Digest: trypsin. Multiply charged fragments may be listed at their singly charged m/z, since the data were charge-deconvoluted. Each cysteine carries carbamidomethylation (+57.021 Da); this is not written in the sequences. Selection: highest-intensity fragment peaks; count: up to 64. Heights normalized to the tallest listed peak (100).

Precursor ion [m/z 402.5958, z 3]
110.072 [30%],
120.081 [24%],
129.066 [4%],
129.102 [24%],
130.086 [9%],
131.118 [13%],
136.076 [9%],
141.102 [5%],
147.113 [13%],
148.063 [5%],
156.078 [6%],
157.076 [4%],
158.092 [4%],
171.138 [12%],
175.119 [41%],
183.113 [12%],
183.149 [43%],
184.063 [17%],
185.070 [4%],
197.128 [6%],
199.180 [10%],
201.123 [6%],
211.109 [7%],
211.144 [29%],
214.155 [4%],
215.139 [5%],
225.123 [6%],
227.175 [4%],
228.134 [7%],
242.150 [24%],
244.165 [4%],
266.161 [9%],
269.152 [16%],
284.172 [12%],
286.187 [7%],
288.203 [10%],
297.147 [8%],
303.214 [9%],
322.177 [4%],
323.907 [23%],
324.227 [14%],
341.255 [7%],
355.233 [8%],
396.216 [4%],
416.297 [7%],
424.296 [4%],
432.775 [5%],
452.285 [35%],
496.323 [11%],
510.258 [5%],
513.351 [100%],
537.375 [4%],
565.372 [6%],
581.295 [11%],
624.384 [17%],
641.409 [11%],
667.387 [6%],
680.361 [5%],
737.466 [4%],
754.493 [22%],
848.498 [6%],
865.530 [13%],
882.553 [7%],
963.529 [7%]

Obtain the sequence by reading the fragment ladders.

The precursor appears at m/z 402.5958 with charge 3+; its neutral mass is 1204.766 Da.

y series, read from the C-terminus, beginning at water plus a proton (19.018):
y1 175.119: +156.101 = R
y2 303.214: +128.095 = K
y3 416.297: +113.083 = L/I
y4 513.351: +97.054 = P
y5 641.409: +128.058 = Q
y6 754.493: +113.084 = L/I
y7 882.553: +128.060 = Q
Beyond the last y ion, up to the whole peptide (MH+): 323.22 = unidentified residues

b series, read from the N-terminus, starting from a proton (1.007):
b2 211.144: +210.137 = perhaps L/I + P (order unknown)
b3 324.227: +113.083 = L/I
b4 452.285: +128.058 = Q
b5 565.372: +113.087 = L/I

Partial sequence: [210.137 Da]LQLQPLKR. L stands for leucine or isoleucine, which have the same mass.

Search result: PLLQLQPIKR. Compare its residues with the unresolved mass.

The gap of 210.137 is PL, calculated 210.137.
Whole peptide: calculated 1204.766 Da, measured 1204.766.

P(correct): 99%
Identified fragments: y1-NH3 at 158.09, y1 at 175.12, a2 at 183.15, int. LL-CO at 199.18, b2 at 211.14, int. LQ-CO at 214.16, int. LL at 227.18, int. LQ at 242.15, y2-NH3 at 286.19, y2 at 303.21, b3 at 324.23, int. LLQ at 355.23, y3 at 416.30, b4 at 452.29, y4-NH3 at 496.32, y4 at 513.35, a5 at 537.38, b5 at 565.37, y5-NH3 at 624.38, y5 at 641.41, y6-NH3 at 737.47, y6 at 754.49, y7-NH3 at 865.53, y7 at 882.55